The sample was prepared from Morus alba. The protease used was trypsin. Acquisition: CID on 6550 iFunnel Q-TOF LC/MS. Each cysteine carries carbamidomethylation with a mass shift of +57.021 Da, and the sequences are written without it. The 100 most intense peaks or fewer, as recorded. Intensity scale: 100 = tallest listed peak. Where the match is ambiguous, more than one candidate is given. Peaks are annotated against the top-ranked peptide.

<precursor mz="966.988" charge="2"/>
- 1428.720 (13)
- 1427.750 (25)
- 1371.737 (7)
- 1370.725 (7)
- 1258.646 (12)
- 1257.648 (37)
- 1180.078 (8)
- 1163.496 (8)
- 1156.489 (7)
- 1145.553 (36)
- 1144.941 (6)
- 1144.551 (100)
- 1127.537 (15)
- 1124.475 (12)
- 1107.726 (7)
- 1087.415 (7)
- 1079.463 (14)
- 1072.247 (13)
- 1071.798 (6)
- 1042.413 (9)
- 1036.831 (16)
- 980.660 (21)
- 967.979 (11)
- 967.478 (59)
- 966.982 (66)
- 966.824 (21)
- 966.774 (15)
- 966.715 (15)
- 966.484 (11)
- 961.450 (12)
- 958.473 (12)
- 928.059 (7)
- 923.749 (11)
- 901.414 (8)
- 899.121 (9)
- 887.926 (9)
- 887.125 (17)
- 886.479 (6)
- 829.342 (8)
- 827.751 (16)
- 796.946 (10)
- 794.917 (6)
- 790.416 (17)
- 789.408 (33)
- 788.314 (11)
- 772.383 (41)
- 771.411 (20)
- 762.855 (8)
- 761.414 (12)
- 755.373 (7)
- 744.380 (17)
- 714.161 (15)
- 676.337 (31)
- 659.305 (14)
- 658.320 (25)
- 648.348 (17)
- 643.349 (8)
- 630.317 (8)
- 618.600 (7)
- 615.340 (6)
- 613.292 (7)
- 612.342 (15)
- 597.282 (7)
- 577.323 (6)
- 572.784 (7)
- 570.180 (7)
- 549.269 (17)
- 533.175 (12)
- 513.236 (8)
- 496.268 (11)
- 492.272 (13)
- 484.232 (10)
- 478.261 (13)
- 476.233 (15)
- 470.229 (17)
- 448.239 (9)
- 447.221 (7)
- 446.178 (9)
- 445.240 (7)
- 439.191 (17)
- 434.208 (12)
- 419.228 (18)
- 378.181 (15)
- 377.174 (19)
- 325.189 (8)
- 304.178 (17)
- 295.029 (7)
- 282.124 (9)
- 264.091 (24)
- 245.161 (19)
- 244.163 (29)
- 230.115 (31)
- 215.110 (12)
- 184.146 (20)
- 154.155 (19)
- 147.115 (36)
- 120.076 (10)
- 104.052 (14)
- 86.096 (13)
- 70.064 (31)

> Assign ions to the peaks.
m/z 147.115: y(1) +K
m/z 244.163: y(2) +P
m/z 615.340: y(5) +EEL
m/z 1144.551: y(10)
m/z 572.784: y(10)++
m/z 1257.648: y(11) +L
m/z 1370.725: y(12) +L
m/z 1427.750: y(13) +G
m/z 230.115: b(2) +TQ
m/z 377.174: b(3) +F
m/z 676.337: b(6) +EGL
m/z 789.408: b(7) +L
m/z 886.479: b(8) +P
m/z 744.380: y(6)-H2O
m/z 1127.537: y(10)-NH3
m/z 658.320: b(6)-H2O
m/z 659.305: b(6)-NH3
m/z 771.411: b(7)-H2O
m/z 772.383: b(7)-NH3
m/z 761.414: a(7)
m/z 958.473: p-NH3++
m/z 966.982: p++
m/z 325.189: int. LPN
m/z 447.221: int. FEGL
m/z 70.064: immonium P
m/z 86.096: immonium L/I
m/z 790.416: b(7) 13C
m/z 967.478: p++ 13C
m/z 967.979: p++ 13C2
m/z 1145.553: y(10) 13C
m/z 1258.646: y(11) 13C
m/z 1371.737: y(12) 13C

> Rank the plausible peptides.
TQFEGLLPNGNFEELPK
Certainty: 99%

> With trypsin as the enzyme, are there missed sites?
No, none.

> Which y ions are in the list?
y1, y2, y5, y10, y11, y12 and y13.